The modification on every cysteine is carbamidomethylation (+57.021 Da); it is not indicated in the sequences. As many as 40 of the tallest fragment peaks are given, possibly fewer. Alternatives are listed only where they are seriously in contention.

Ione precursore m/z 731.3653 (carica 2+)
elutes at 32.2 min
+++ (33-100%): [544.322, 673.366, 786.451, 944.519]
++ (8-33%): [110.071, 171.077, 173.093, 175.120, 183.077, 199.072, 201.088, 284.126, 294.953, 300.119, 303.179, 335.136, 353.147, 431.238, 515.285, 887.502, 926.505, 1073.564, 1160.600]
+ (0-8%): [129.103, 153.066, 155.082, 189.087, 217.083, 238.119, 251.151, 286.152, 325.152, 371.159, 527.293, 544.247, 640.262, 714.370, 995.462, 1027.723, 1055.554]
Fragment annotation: y1 +R at 175.120; y2 +Q at 303.179; y3 +Q at 431.238; y4 +L at 544.322; y5 +E at 673.366; y6 +L at 786.451; y7 +T at 887.502; y8 +G at 944.519; y9 +E at 1073.564; y10 +S at 1160.600; b2 +EA at 201.088; y2-17 at 286.152; y4-17 at 527.293; y8-18 at 926.505; y9-18 at 1055.554; b2-18 at 183.077; b3-18 at 284.126; b4-18 at 371.159; a2 at 173.093; internal-TS-18 at 171.077; internal-TS at 189.087; internal-SE-18 at 199.072; internal-SE at 217.083
Candidate: EATSEGTLELQQR
Est. probability: 99%
Formula: C59H100N18O25 | Calculated mass: 1460.7107 Da | Precursor error: +3.7 ppm | Share of listed intensity explained: 80% | Bond coverage: 11 of 12 | Protein match: Zinc finger protein 232 (ZNF232, Q9UNY5) | Residues the ladder does not order: E1-A2

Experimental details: Sample source (organism): Homo sapiens. Precursors were fragmented using HCD.